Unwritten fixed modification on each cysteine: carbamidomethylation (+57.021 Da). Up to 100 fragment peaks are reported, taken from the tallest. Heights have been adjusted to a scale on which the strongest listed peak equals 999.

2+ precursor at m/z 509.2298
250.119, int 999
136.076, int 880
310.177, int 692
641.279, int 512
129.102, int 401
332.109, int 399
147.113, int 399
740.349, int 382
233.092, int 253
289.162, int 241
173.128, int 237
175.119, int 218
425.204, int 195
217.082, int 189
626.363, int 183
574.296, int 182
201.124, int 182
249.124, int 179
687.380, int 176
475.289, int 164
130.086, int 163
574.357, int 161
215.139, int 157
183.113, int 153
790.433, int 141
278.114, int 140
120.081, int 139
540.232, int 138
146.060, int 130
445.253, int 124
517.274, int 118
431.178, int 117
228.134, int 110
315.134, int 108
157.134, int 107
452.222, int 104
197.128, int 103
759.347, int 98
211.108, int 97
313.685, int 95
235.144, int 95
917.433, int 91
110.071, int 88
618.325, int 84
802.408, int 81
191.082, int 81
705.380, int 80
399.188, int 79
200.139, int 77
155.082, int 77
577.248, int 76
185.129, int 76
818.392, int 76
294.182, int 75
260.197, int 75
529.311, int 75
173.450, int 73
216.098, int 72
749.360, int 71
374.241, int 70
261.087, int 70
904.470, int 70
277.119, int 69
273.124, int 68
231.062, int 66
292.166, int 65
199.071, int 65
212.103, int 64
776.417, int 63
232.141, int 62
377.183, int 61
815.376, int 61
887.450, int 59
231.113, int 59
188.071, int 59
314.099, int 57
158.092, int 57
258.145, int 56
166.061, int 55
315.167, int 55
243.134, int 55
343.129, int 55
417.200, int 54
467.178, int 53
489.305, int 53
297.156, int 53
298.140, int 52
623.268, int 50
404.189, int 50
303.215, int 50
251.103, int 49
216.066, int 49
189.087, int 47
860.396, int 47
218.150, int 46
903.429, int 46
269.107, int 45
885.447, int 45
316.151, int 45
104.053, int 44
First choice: NYVTDDYK - 0.99
Modifications: none
Chemical formula: C45H64N10O17
Precursor error: -0.0 ppm
Protein match: Tetratricopeptide repeat protein (HMPREF0397_1322, D5RDN7)
Position in protein: 145-152
Residues whose order the peaks leave open: N1-Y2
Annotation:
y1: 147.113
y2: 310.177
y3: 425.204
y4: 540.232
y5: 641.279
y6: 740.349
b2: 278.114
b3: 377.183
y1-H2O: 129.102
y1-NH3: 130.086
y2-H2O: 292.166
y5-H2O: 623.268
b2-NH3: 261.087
a2: 250.119
internal VTD-H2O: 298.140
internal TDD-H2O: 314.099
internal VTD: 316.151
internal TDD: 332.109
internal VTDD: 431.178
imm Y: 136.076
Probably mixed in: LNSEVTNIK [z=2] - b2 228.134, y2 260.197, b3 315.167, y3 374.241, y4 475.289, y5 574.357, y7 790.433, y8 904.470

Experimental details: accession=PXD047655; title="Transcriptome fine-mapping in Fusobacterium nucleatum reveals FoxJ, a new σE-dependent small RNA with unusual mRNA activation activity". Species of origin: Fusobacterium nucleatum subsp. nucleatum ATCC 23726. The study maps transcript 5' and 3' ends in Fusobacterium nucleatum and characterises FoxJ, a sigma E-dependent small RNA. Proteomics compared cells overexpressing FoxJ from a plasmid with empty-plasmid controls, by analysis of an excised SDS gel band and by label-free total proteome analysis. The sample: strain: ATCC 23726; material: cells; genome: NZ_CP028109.1. Digestion enzyme: trypsin. Fragmentation: HCD; instrument: Orbitrap Fusion.